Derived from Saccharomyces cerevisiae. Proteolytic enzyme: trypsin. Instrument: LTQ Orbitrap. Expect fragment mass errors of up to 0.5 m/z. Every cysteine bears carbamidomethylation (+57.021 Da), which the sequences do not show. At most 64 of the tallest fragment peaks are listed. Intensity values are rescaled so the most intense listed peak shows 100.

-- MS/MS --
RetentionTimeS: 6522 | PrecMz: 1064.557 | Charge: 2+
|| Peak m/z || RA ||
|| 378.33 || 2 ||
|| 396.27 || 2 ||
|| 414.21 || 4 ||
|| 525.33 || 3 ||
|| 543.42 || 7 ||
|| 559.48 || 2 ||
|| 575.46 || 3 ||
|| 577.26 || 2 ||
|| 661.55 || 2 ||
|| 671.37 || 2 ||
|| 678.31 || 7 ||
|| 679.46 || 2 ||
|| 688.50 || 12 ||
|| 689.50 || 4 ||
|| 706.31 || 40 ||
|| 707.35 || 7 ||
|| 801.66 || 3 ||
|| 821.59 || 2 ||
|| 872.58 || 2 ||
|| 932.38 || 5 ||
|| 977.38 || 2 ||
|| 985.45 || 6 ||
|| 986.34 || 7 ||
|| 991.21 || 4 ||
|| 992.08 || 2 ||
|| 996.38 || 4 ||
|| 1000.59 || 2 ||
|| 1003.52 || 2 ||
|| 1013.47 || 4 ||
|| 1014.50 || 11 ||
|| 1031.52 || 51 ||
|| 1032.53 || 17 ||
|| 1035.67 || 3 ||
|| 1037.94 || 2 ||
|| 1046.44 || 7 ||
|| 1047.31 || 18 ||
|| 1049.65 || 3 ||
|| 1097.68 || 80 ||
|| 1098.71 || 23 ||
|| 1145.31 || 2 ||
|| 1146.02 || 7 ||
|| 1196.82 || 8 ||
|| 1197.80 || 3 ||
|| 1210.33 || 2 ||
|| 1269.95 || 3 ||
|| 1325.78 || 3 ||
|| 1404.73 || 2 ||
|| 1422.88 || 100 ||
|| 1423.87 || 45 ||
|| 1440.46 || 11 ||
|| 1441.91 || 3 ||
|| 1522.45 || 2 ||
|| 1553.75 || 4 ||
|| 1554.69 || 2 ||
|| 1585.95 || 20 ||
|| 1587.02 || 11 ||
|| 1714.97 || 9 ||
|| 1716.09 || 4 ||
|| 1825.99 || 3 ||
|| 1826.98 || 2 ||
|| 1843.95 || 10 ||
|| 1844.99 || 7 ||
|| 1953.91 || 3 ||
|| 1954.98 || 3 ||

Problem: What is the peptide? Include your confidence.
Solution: {"FHEEYPEVPQAILSSLLR": 0.99}

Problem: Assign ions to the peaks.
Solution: y13 (1422.88); y10 (1097.68); b8 (1031.52); y13 M+1 (1423.87); b5 (706.31); y10 M+1 (1098.71); y14 (1585.95); b8 M+1 (1032.53); y6 (688.50); b8-NH3 (1014.50); y14 M+1 (1587.02); y16 (1843.95); y15 (1714.97); y11 (1196.82); a5 (678.31); b5 M+1 (707.35); y16 M+1 (1844.99); b4 (543.42); b7 (932.38); y17++ (991.21); b3 (414.21); b8-H2O (1013.47); b13 (1553.75); y6 M+1 (689.50); y15 M+1 (1716.09); y7 (801.66); b4-H2O (525.33); y12 (1325.78); y5 (575.46); b17 (1953.91); b17 M+1 (1954.98); y11 M+1 (1197.80); y16-H2O (1825.99); a8 (1003.52); y8 (872.58); b3-H2O (396.27); b13 M+1 (1554.69)

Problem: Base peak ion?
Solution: The peak at m/z 1422.88 comes from y13, that is, the last 13 residues (PEVPQAILSSLLR), charge 1+.